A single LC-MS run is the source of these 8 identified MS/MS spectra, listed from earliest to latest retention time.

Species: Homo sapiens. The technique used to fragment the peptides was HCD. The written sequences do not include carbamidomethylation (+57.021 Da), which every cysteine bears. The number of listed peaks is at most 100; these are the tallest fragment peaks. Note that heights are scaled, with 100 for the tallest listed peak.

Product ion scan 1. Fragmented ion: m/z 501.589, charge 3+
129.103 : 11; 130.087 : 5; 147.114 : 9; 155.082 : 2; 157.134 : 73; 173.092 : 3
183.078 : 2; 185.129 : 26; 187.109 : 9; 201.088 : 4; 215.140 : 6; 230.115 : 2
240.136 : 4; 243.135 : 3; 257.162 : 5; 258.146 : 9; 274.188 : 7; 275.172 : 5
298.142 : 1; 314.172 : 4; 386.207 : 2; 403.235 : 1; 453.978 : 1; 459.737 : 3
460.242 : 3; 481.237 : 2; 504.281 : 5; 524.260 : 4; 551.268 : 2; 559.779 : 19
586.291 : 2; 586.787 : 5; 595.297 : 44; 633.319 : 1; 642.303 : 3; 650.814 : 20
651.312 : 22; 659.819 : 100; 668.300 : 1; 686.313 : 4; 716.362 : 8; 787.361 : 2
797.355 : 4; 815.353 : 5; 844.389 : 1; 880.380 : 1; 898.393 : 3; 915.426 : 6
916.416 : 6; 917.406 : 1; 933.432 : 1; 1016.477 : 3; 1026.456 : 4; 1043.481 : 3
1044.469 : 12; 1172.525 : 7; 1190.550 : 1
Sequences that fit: {"ALEAAEREETQQK": 0.99}
Interpreted peaks: 129.103 y(1)-H2O, 130.087 y(1)-NH3, 147.114 y(1), 157.134 a(2), 173.092 int EA-CO, 183.078 int EA-H2O, 185.129 b(2), 201.088 int EA, 215.140 int LE-CO, 230.115 int TQ, 243.135 int LE, 257.162 y(2)-H2O, 258.146 y(2)-NH3, 275.172 y(2), 314.172 b(3), 386.207 y(3)-NH3, 403.235 y(3), 459.737 y(7)(2+), 504.281 y(4), 524.260 y(8)(2+), 551.268 y(9)-NH3(2+), 559.779 y(9)(2+), 586.291 y(10)-H2O(2+), 586.787 y(10)-NH3(2+), 595.297 y(10)(2+), 633.319 y(5), 650.814 y(11)-H2O(2+), 651.312 y(11)-NH3(2+), 659.819 y(11)(2+), 716.362 y(12)(2+)

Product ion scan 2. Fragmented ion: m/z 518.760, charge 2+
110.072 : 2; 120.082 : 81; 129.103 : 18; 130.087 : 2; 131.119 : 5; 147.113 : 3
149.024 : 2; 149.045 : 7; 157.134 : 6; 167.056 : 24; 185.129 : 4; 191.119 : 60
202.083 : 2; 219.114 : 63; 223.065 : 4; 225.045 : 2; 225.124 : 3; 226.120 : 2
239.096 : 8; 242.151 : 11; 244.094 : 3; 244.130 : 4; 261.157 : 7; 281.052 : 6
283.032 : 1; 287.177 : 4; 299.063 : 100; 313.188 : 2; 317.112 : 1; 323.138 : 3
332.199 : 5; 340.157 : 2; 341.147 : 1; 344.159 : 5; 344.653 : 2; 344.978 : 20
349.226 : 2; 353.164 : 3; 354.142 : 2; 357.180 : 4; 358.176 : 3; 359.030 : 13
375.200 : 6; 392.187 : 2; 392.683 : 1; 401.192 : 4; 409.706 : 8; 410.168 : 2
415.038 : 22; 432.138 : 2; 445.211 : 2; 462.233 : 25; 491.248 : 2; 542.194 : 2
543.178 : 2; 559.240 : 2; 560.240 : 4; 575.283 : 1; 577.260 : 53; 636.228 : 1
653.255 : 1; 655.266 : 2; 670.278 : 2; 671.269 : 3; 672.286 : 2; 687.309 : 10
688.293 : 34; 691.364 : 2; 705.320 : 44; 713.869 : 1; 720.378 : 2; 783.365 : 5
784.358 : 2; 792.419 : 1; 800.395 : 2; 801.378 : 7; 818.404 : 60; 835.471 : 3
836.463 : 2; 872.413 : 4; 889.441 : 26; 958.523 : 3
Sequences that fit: {"FALQDSNNK": 0.99}
Interpreted peaks: 120.082 Imm-F, 129.103 y(1)-H2O, 130.087 y(1)-NH3, 147.113 y(1), 157.134 int AL-CO, 185.129 int AL, 191.119 a(2), 202.083 int SN, 219.114 b(2), 242.151 int LQ, 244.094 int QD, 244.130 y(2)-NH3, 261.157 y(2), 313.188 int ALQ, 317.112 int DSN, 332.199 b(3), 344.159 y(6)-H2O(2+), 344.653 y(6)-NH3(2+), 353.164 y(6)(2+), 357.180 int LQD, 358.176 y(3)-NH3, 375.200 y(3), 401.192 y(7)-NH3(2+), 409.706 y(7)(2+), 445.211 y(4)-NH3, 462.233 y(4), 560.240 y(5)-NH3, 575.283 b(5), 577.260 y(5), 687.309 y(6)-H2O, 688.293 y(6)-NH3, 705.320 y(6), 800.395 y(7)-H2O, 801.378 y(7)-NH3, 818.404 y(7), 872.413 y(8)-NH3, 889.441 y(8)

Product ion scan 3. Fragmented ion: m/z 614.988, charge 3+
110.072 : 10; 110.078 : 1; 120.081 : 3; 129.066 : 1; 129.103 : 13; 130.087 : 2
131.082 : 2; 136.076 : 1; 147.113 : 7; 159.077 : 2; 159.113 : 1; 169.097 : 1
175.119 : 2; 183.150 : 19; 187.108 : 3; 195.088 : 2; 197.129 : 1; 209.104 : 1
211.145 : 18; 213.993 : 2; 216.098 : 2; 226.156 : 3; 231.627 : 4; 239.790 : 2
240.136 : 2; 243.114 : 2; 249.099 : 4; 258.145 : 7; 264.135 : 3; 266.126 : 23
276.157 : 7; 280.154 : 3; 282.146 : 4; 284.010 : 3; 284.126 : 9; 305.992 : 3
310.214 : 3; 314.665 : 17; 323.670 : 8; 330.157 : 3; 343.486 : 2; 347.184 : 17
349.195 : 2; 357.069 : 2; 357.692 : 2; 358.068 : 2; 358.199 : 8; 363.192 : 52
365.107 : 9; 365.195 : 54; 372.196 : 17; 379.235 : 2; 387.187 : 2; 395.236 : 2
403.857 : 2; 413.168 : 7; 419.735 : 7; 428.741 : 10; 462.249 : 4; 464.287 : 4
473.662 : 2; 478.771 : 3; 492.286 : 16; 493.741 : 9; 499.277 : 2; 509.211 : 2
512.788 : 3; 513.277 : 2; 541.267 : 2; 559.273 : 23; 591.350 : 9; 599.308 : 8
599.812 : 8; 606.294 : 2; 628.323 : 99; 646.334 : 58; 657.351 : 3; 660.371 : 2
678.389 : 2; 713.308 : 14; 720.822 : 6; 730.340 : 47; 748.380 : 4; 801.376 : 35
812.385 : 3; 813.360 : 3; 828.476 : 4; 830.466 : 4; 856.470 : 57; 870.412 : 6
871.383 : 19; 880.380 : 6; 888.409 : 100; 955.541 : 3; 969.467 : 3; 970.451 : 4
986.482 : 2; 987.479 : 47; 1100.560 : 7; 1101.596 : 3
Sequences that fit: {"HQVPPSPLVSANGPGEEK": 0.99}
Interpreted peaks: 110.072 Imm-H, 129.103 y(1)-H2O, 130.087 y(1)-NH3, 131.082 int SA-CO, 147.113 y(1), 159.077 int SA, 159.113 int VS-CO, 169.097 int VS-H2O, 183.150 int PL-CO, 187.108 int VS, 197.129 int VP, 211.145 int PL, 231.627 b(4)(2+), 249.099 b(2)-NH3, 258.145 y(2)-H2O, 264.135 int PPS-H2O, 266.126 b(2), 276.157 y(2), 280.154 b(5)(2+), 282.146 int PPS, 284.126 int PGE, 310.214 int PLV, 314.665 b(6)-H2O(2+), 323.670 b(6)(2+), 347.184 b(3)-H2O, 363.192 b(7)-H2O(2+), 365.195 b(3), 372.196 b(7)(2+), 387.187 y(3)-H2O, 413.168 int PGEE, 419.735 b(8)-H2O(2+), 428.741 b(8)(2+), 462.249 b(4), 492.286 int PPSPL, 512.788 b(10)-H2O(2+), 513.277 b(10)-NH3(2+), 541.267 y(5)-H2O, 559.273 y(5), 591.350 int PPSPLV, 599.308 y(12)(2+), 599.812 y(12)(2+) isotope, 628.323 b(6)-H2O, 646.334 b(6), 713.308 y(7)-NH3, 730.340 y(7), 801.376 y(8), 828.476 a(8), 856.470 b(8), 871.383 y(9)-NH3, 888.409 y(9), 955.541 b(9), 969.467 y(10)-H2O, 970.451 y(10)-NH3, 987.479 y(10), 1100.560 y(11)

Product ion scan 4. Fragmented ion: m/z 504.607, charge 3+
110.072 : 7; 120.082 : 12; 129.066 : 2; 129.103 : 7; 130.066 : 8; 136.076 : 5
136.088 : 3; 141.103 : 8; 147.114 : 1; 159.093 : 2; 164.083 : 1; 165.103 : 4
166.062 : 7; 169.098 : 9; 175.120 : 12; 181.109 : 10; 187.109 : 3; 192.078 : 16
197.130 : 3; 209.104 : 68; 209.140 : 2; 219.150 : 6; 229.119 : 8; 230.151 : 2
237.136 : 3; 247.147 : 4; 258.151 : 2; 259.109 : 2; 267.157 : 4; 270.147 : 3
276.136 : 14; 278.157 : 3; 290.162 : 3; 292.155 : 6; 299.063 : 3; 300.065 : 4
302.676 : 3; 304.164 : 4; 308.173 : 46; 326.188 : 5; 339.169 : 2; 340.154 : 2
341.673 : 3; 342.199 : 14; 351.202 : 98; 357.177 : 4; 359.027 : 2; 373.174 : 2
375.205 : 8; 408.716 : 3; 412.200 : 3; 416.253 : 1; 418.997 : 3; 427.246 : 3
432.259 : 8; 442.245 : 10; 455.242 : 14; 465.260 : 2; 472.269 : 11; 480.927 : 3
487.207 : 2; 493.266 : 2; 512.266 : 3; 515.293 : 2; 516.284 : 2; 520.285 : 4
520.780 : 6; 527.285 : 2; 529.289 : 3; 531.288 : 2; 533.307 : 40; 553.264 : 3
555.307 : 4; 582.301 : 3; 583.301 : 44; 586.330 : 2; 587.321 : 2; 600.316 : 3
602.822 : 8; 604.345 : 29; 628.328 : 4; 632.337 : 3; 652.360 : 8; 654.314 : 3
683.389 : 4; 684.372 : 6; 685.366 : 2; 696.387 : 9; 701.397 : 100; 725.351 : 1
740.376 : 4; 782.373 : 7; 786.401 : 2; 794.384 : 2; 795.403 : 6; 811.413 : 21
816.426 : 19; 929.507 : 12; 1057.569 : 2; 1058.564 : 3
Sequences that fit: {"AHVFQIDPNTKKN": 0.99}
Interpreted peaks: 110.072 Imm-H, 120.082 Imm-F, 181.109 a(2), 209.104 b(2), 209.140 int HV-CO, 219.150 int VF-CO, 229.119 int ID, 230.151 int TK, 237.136 int HV, 247.147 int VF, 276.136 int FQ, 290.162 b(3)-H2O, 292.155 b(5)(2+), 302.676 y(5)(2+), 308.173 b(3), 342.199 y(6)-H2O(2+), 351.202 y(6)(2+), 357.177 int QID, 375.205 int VFQ, 408.716 y(7)(2+), 427.246 a(4), 455.242 b(4), 465.260 y(8)(2+), 480.927 y(12)(3+), 512.266 int HVFQ, 520.285 y(9)-H2O(2+), 520.780 y(9)-NH3(2+), 529.289 y(9)(2+), 555.307 a(5), 583.301 b(5), 586.330 y(5)-H2O, 587.321 y(5)-NH3, 602.822 y(10)(2+), 604.345 y(5), 652.360 y(11)(2+), 683.389 y(6)-H2O, 684.372 y(6)-NH3, 696.387 b(6), 701.397 y(6), 794.384 b(7)-NH3, 811.413 b(7), 816.426 y(7), 929.507 y(8), 1057.569 y(9), 1058.564 y(9) isotope

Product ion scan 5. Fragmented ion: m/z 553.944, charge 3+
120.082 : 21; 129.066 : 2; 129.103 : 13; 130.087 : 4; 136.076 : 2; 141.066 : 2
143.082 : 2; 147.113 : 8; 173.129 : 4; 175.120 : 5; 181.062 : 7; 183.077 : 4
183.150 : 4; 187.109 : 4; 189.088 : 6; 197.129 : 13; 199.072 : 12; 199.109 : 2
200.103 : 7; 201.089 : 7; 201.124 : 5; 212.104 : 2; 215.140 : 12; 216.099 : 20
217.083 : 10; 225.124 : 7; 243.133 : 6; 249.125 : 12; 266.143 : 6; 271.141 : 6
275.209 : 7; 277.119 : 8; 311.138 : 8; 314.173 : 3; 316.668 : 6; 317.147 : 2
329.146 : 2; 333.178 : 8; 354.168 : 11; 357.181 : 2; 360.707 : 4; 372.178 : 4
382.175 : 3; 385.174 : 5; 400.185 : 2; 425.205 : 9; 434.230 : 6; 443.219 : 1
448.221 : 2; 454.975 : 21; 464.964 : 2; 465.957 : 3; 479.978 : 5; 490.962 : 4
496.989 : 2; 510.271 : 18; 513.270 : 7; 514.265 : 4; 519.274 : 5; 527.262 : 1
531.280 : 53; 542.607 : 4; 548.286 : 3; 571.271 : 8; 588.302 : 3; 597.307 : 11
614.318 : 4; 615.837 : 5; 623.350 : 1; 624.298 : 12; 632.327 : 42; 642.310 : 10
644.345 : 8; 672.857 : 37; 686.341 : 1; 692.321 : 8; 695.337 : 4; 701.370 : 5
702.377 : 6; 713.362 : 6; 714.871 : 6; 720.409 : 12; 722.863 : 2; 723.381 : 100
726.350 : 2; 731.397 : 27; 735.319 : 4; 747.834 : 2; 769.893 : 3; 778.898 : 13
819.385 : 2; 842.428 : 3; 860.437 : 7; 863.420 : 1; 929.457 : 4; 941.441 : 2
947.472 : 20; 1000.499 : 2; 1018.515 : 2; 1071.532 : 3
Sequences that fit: {"ELEAQAASEVTPTGEK": 0.99}
Interpreted peaks: 129.103 y(1)-H2O, 130.087 y(1)-NH3, 147.113 y(1), 215.140 a(2), 225.124 b(2)-H2O, 243.133 b(2), 266.143 y(5)(2+), 271.141 int AQA, 311.138 int EAQ-H2O, 314.173 int LEA, 316.668 y(6)(2+), 329.146 int EAQ, 333.178 y(3), 354.168 b(3)-H2O, 357.181 int TPTG, 372.178 b(3), 385.174 int PTGE, 400.185 int EAQA, 425.205 b(4)-H2O, 434.230 y(4), 443.219 b(4), 513.270 y(5)-H2O, 531.280 y(5), 571.271 b(5), 614.318 y(6)-H2O, 624.298 b(6)-H2O, 632.327 y(6), 642.310 b(6), 695.337 b(7)-H2O, 731.397 y(7), 842.428 y(8)-H2O, 860.437 y(8), 929.457 y(9)-H2O, 947.472 y(9), 1000.499 y(10)-H2O, 1018.515 y(10), 1071.532 y(11)-H2O

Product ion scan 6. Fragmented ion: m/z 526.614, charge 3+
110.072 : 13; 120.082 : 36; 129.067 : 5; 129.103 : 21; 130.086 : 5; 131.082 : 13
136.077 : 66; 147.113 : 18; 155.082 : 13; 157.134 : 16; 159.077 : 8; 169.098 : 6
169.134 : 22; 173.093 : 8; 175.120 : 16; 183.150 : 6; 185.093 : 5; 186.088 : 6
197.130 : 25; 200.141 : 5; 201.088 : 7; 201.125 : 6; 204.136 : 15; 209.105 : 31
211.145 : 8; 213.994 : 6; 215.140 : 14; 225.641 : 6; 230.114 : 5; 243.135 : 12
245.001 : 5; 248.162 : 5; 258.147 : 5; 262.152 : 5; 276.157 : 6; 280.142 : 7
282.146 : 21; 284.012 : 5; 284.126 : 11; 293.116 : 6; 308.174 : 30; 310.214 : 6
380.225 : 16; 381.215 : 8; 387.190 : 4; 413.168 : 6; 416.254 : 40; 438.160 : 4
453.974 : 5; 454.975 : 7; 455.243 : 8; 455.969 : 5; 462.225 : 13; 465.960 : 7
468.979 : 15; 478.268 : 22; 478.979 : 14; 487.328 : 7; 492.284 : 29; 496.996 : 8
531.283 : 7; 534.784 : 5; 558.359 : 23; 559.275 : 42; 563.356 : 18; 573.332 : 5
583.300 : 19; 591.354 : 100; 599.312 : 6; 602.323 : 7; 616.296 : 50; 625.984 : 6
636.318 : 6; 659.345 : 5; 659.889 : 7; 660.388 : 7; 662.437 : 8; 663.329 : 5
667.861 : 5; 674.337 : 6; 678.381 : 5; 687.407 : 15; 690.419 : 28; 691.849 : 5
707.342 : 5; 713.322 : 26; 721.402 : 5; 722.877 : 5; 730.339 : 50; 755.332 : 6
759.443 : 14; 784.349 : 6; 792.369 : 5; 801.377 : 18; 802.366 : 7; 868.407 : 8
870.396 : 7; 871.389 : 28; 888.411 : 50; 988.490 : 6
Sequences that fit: {"VPPSPLVSANGPGEEK": 0.99}
Interpreted peaks: 129.103 y(1)-H2O, 130.086 y(1)-NH3, 131.082 int SA-CO, 147.113 y(1), 155.082 int GP, 159.077 int SA, 169.134 a(2), 183.150 int PL-CO, 185.093 int PS, 186.088 int AN, 197.130 b(2), 211.145 int PL, 258.147 y(2)-H2O, 276.157 y(2), 280.142 y(5)(2+), 282.146 int PPS, 284.126 int PGE, 310.214 int PLV, 381.215 b(4), 387.190 y(3)-H2O, 413.168 int PGEE, 462.225 y(4), 478.268 b(5), 492.284 int PPSPL, 559.275 y(5), 563.356 a(6), 591.354 b(6), 599.312 y(12)(2+), 616.296 y(6), 690.419 b(7), 730.339 y(7), 759.443 b(8)-H2O, 784.349 y(8)-NH3, 801.377 y(8), 870.396 y(9)-H2O, 871.389 y(9)-NH3, 888.411 y(9)

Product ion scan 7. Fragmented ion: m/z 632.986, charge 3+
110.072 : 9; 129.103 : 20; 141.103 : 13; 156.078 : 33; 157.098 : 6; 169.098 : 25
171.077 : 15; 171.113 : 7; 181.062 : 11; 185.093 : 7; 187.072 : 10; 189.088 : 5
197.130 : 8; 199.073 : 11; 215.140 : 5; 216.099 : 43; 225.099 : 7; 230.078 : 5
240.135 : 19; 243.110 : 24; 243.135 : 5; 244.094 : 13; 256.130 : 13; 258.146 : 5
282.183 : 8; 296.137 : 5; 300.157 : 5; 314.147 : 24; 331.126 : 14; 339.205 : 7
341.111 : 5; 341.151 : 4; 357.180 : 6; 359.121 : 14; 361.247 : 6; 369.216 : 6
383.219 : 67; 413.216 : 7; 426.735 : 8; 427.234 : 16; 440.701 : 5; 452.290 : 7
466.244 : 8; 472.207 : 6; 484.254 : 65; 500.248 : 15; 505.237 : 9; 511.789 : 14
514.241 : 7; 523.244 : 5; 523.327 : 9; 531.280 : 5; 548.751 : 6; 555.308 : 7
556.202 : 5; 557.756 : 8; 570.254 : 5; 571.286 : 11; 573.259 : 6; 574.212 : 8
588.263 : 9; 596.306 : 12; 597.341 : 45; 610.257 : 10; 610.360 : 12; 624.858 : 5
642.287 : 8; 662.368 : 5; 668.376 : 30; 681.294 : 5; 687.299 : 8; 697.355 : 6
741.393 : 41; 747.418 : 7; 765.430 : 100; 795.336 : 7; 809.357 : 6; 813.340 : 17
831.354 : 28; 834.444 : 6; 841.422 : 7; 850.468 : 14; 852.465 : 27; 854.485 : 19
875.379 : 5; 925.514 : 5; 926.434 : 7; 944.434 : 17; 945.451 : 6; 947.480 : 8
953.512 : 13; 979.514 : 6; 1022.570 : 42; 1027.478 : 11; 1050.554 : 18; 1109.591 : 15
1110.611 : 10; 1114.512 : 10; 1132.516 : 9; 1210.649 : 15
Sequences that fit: {"EKSQDGGELTSPALGLASH": 0.99}
Interpreted peaks: 110.072 Imm-H, 141.103 int PA-CO, 156.078 y(1), 157.098 int SP-CO, 169.098 int PA, 171.077 int TS-H2O, 171.113 int LG, 185.093 int SP, 187.072 int GE, 189.088 int TS, 197.130 int LT-H2O, 215.140 int LT, 216.099 int SQ, 225.099 y(2)-H2O, 230.078 int DGG, 240.135 b(2)-H2O, 243.110 y(2), 243.135 int EL, 244.094 int QD, 256.130 int SPA, 258.146 b(2), 282.183 int PAL, 296.137 y(3)-H2O, 300.157 int GEL, 314.147 y(3), 331.126 int SQD, 339.205 int PALG, 357.180 int GGEL, 359.121 int DGGE, 369.216 int SPAL, 383.219 y(8)(2+), 426.735 y(9)(2+), 427.234 y(4), 452.290 int PALGL, 466.244 y(5)-H2O, 484.254 y(5), 514.241 b(10)-H2O(2+), 523.244 b(10)(2+), 523.327 int PALGLA, 557.756 b(11)-H2O(2+), 570.254 b(5)-H2O, 588.263 b(5), 597.341 y(6), 668.376 y(7), 747.418 y(8)-H2O, 765.430 y(8), 813.340 b(8)-H2O, 831.354 b(8), 834.444 y(9)-H2O, 852.465 y(9), 926.434 b(9)-H2O, 944.434 b(9), 953.512 y(10), 1027.478 b(10)-H2O, 1114.512 b(11)-H2O, 1132.516 b(11)

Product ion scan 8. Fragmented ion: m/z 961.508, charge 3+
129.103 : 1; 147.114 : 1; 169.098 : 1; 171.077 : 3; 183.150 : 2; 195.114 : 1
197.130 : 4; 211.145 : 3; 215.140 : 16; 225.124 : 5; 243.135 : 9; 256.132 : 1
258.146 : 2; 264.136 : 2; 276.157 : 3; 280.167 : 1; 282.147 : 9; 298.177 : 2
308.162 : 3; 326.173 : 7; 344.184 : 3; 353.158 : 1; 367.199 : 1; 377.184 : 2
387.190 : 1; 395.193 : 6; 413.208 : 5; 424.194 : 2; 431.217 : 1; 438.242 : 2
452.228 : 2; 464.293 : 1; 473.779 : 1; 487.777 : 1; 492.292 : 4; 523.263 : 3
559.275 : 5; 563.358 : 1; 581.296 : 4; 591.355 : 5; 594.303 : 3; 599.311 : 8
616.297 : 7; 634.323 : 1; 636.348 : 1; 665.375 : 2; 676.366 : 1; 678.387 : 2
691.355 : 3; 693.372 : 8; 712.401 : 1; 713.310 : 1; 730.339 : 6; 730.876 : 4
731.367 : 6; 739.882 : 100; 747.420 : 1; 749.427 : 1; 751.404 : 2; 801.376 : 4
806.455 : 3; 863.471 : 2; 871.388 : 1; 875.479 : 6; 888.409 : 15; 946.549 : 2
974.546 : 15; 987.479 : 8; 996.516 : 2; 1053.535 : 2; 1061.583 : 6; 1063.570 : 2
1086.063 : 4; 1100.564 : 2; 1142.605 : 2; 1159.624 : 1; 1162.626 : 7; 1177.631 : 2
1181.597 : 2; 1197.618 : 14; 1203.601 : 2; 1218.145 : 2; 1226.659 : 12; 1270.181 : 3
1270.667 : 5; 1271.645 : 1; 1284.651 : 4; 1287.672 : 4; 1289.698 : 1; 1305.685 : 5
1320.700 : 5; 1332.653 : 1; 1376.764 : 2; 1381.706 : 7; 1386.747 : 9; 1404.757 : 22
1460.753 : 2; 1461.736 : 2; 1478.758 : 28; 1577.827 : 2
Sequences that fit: {"ELTSPALGLASHQVPPSPLVSANGPGEEK": 0.99}
Interpreted peaks: 129.103 y(1)-H2O, 147.114 y(1), 169.098 int PA, 183.150 int PL-CO, 195.114 int PP, 197.130 int VP, 211.145 int PL, 215.140 a(2), 225.124 b(2)-H2O, 243.135 b(2), 256.132 int SPA, 258.146 y(2)-H2O, 264.136 int PPS-H2O, 276.157 y(2), 280.167 int SPL-H2O, 282.147 int PPS, 298.177 int SPL, 326.173 b(3)-H2O, 344.184 b(3), 353.158 int SHQ, 387.190 y(3)-H2O, 413.208 b(4)-H2O, 424.194 int ASHQ, 431.217 b(4), 452.228 int SHQV, 559.275 y(5), 581.296 b(6)-H2O, 591.355 int PPSPLV, 599.311 b(6), 616.297 y(6), 691.355 y(14)(2+), 713.310 y(7)-NH3, 730.339 y(7), 730.876 y(15)-H2O(2+), 731.367 y(15)-NH3(2+), 739.882 y(15)(2+), 751.404 b(15)(2+), 801.376 y(8), 871.388 y(9)-NH3, 888.409 y(9), 987.479 y(10), 1086.063 y(22)(2+), 1100.564 y(11), 1142.605 y(23)(2+), 1159.624 b(12)-H2O, 1162.626 b(24)(2+), 1177.631 b(12), 1197.618 y(12), 1218.145 y(25)-NH3(2+), 1226.659 y(25)(2+), 1284.651 y(13), 1287.672 b(13)-H2O, 1305.685 b(13), 1320.700 y(27)(2+), 1376.764 a(14), 1381.706 y(14), 1386.747 b(14)-H2O, 1404.757 b(14), 1460.753 y(15)-H2O, 1461.736 y(15)-NH3, 1478.758 y(15), 1577.827 y(16)